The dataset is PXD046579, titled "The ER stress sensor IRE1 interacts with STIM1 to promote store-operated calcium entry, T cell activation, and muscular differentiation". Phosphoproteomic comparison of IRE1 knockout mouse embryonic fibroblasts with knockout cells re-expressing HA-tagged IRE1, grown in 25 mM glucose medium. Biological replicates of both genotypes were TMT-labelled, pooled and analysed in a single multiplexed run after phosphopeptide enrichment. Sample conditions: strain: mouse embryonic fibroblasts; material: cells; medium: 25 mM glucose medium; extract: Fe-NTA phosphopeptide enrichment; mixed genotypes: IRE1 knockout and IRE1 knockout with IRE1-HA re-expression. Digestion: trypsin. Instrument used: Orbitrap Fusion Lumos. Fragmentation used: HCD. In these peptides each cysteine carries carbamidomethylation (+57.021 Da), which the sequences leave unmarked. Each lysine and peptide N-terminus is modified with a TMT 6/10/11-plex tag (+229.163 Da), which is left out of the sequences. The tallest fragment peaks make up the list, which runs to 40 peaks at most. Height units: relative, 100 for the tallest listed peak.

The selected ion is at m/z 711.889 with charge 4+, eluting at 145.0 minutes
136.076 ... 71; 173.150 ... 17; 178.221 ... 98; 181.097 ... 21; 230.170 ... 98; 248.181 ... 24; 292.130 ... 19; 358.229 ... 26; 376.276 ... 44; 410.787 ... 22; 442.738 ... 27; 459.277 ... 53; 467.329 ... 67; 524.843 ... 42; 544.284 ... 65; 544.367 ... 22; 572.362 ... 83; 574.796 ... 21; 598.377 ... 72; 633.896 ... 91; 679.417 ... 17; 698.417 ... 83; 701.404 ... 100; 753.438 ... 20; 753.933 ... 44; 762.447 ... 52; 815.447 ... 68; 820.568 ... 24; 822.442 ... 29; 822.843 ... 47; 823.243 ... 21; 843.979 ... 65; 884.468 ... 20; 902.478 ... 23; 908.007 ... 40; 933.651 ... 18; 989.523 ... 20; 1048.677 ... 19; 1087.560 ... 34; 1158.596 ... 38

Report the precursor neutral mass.
In daltons, 2843.527, from (m/z − 1.00728) × 4.

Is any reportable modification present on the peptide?
No, there is none to report.

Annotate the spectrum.
| m/z | ion |
|---|---|
| 136.08 | immonium Y |
| 230.17 | intact tag |
| 292.13 | internal-YQ |
| 358.23 | b1 |
| 376.28 | y1 |
| 410.79 | y3^2+ |
| 459.28 | b2 |
| 467.33 | y4^2+ |
| 524.84 | y5^2+ |
| 544.37 | a3 |
| 572.36 | b3 |
| 598.38 | y6^2+ |
| 633.90 | y7^2+ |
| 698.42 | y8^2+ |
| 701.40 | b4 |
| 753.44 | y9-H2O^2+ |
| 753.93 | y9-NH3^2+ |
| 762.45 | y9^2+ |
| 815.45 | b5 |
| 820.57 | y3 |
| 843.98 | y10^2+ |
| 884.47 | b6-H2O |
| 902.48 | b6 |
| 908.01 | y12^2+ |
| 933.65 | y4 |
| 1048.68 | y5 |
| 1087.56 | b8 |
| 1158.60 | b9 |

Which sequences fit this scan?
1) QTIENSQGAYQEAFDISKK, probability 0.99